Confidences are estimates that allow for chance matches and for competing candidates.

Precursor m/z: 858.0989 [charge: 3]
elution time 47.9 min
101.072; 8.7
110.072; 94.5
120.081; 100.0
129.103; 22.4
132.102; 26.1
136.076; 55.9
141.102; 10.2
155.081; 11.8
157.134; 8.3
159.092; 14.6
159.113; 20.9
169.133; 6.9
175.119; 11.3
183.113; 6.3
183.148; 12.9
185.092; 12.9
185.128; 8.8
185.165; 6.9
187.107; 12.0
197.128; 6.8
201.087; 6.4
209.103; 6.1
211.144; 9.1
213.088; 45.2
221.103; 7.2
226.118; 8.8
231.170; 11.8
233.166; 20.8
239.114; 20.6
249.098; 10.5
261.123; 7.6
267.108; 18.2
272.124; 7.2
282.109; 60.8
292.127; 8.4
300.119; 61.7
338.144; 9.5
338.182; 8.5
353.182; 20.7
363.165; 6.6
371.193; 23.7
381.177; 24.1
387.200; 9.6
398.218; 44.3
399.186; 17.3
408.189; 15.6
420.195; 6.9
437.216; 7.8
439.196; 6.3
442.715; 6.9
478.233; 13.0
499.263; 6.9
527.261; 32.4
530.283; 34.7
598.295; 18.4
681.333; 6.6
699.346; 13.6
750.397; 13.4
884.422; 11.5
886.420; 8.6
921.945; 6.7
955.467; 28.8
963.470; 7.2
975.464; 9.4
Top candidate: FIHEATGQALAGFYQAHTVPDSVI 90%
Modifications: none
Monoisotopic mass: 2571.2758 Da
Mass error: -0.4 ppm
Explained intensity: 77%
Bond coverage: 10 of 23
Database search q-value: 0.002
Precursor neutral mass: 2571.275 Da
Residues the ladder does not order: F1-H3, G7-Q8, L10-H17, T18-V19, P20-S22
Ion assignments:
101.072; 8.7 (imm. Q)
110.072; 94.5 (imm. H)
120.081; 100.0 (imm. F)
129.103; 22.4 (unknown)
132.102; 26.1 (y(1))
136.076; 55.9 (imm. Y)
141.102; 10.2 (unknown)
155.081; 11.8 (unknown)
157.134; 8.3 (internal-AL-CO)
159.092; 14.6 (unknown)
159.113; 20.9 (internal-SV-CO)
169.133; 6.9 (internal-VP-CO)
175.119; 11.3 (unknown)
183.113; 6.3 (unknown)
183.148; 12.9 (unknown)
185.092; 12.9 (internal-PD-CO)
185.128; 8.8 (internal-AL)
185.165; 6.9 (unknown)
187.107; 12.0 (internal-SV)
197.128; 6.8 (internal-VP)
201.087; 6.4 (internal-EA)
209.103; 6.1 (internal-AH)
211.144; 9.1 (unknown)
213.088; 45.2 (internal-PD)
221.103; 7.2 (internal-HT-H2O)
226.118; 8.8 (unknown)
231.170; 11.8 (y(2))
233.166; 20.8 (a(2))
239.114; 20.6 (internal-HT)
249.098; 10.5 (internal-HE-H2O)
261.123; 7.6 (unknown)
267.108; 18.2 (internal-HE)
272.124; 7.2 (unknown)
282.109; 60.8 (internal-PDS-H2O)
292.127; 8.4 (internal-YQ)
300.119; 61.7 (internal-PDS)
338.144; 9.5 (internal-HEA)
338.182; 8.5 (internal-HTV)
353.182; 20.7 (unknown)
363.165; 6.6 (internal-YQA)
371.193; 23.7 (unknown)
381.177; 24.1 (unknown)
387.200; 9.6 (unknown)
398.218; 44.3 (b(3))
399.186; 17.3 (internal-VPDS)
408.189; 15.6 (unknown)
420.195; 6.9 (unknown)
437.216; 7.8 (unknown)
439.196; 6.3 (internal-FYQ)
442.715; 6.9 (b(8)²⁺)
478.233; 13.0 (b(9)²⁺)
499.263; 6.9 (a(4))
527.261; 32.4 (b(4))
530.283; 34.7 (y(5))
598.295; 18.4 (b(5))
681.333; 6.6 (b(6)-H2O)
699.346; 13.6 (b(6))
750.397; 13.4 (unknown)
884.422; 11.5 (b(8))
886.420; 8.6 (unknown)
921.945; 6.7 (b(17)²⁺)
955.467; 28.8 (b(9))
963.470; 7.2 (b(18)-H2O²⁺)
975.464; 9.4 (unknown)

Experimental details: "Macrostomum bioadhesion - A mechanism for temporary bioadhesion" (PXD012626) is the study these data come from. The sample is from Macrostomum lignano. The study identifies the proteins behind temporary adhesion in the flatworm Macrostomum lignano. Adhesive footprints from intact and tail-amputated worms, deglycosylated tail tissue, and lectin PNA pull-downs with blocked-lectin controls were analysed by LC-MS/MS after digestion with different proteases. Recorded for this sample: strain: DV1. Enzyme used for proteolysis: trypsin. Acquisition: HCD on Q Exactive.